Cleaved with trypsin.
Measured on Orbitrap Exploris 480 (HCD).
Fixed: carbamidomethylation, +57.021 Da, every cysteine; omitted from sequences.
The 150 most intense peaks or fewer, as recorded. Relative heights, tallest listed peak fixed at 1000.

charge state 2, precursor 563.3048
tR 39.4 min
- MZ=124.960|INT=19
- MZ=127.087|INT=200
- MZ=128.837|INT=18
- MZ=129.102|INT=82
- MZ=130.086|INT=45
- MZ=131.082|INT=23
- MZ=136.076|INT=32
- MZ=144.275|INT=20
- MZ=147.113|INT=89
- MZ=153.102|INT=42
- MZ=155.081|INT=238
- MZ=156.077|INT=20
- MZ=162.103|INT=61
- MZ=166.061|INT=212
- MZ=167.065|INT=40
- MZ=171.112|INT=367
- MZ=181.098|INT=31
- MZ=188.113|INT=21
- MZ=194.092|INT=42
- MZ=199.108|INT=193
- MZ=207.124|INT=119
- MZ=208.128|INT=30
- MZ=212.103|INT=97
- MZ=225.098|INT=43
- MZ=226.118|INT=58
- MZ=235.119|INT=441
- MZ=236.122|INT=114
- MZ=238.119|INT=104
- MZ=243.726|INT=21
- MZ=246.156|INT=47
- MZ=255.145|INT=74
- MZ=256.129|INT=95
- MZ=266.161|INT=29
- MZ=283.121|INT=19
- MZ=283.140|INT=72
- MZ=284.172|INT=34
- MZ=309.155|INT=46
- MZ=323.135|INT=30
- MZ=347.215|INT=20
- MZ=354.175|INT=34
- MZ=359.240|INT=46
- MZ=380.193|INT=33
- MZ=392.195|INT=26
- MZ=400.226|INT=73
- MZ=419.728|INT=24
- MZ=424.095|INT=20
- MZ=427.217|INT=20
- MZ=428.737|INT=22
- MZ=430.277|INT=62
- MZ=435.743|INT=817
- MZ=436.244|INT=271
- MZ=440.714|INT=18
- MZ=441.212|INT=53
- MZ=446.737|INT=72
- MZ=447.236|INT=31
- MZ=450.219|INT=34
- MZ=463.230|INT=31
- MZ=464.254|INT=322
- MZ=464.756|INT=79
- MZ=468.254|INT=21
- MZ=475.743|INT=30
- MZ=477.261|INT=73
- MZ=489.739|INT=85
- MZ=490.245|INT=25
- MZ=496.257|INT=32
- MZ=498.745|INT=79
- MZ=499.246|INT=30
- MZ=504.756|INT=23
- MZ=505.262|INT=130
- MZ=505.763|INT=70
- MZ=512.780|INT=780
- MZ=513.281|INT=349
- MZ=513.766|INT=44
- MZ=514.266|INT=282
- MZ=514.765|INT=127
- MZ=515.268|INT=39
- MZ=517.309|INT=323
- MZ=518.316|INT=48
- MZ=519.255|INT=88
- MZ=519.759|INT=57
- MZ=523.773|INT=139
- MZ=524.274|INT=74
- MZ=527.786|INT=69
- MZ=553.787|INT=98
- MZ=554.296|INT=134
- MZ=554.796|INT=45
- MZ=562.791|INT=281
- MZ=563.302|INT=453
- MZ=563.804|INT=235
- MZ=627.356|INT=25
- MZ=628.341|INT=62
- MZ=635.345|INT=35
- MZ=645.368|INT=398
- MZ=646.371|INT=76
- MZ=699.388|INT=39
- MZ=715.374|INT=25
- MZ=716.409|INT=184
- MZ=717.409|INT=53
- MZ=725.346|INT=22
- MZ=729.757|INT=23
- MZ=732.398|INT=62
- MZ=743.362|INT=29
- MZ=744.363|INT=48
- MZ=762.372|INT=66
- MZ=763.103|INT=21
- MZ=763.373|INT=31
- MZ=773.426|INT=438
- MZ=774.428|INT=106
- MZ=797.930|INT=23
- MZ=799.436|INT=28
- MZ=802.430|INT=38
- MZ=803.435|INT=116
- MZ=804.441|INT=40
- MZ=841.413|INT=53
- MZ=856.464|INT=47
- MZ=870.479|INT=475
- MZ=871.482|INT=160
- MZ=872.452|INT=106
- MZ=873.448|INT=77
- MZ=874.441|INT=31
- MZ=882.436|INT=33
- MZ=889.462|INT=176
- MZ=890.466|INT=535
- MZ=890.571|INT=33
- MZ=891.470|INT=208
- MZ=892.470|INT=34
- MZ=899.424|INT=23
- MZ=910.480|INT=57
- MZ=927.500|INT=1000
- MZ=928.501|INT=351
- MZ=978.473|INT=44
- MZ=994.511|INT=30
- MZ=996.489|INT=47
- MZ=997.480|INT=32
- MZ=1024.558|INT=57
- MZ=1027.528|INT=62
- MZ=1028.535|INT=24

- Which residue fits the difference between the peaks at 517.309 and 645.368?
  A residue mass of 128.059, that of glutamine (Q), matches the observed gap of 128.059.

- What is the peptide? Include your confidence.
  TPGPGAQSALRA [0.99]

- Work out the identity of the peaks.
  int(PG-CO) = 127.09; int(PG) = 155.08; a(2) = 171.11; b(2)-H2O = 181.10; b(2) = 199.11; int(GPG) = 212.10; int(PGA) = 226.12; b(3)-H2O = 238.12; y(2) = 246.16; b(3) = 256.13; int(GPGA) = 283.14; int(PGPG) = 309.16; int(PGAQ) = 354.18; y(3) = 359.24; int(PGPGA) = 380.19; b(5)-H2O = 392.20; y(4) = 430.28; y(9) 2+ = 435.74; y(9) 2+ iso1 = 436.24; int(PGAQS) = 441.21; b(6)-H2O = 463.23; y(10) 2+ = 464.25; y(10) 2+ iso1 = 464.76; y(11) 2+ = 512.78; y(11) 2+ iso1 = 513.28; y(5) = 517.31; y(5) iso1 = 518.32; prec-H2O 2+ = 554.30; prec-H2O 2+ iso1 = 554.80; prec 2+ = 563.30; prec 2+ iso1 = 563.80; y(6)-H2O = 627.36; y(6)-NH3 = 628.34; y(6) = 645.37; y(6) iso1 = 646.37; y(7) = 716.41; y(7) iso1 = 717.41; y(8) = 773.43; y(8) iso1 = 774.43; y(9) = 870.48; y(9) iso1 = 871.48; y(10)-NH3 = 910.48; y(10) = 927.50; y(10) iso1 = 928.50; y(11) = 1024.56

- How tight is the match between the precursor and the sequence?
  The calculated m/z equals 563.3042; accordingly, the error equals +1.1 ppm.

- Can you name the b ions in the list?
  b2 and b3.

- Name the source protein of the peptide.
  40S ribosomal protein S14 (LOC113500782, A0A7E5WBC0), residues 107 to 118.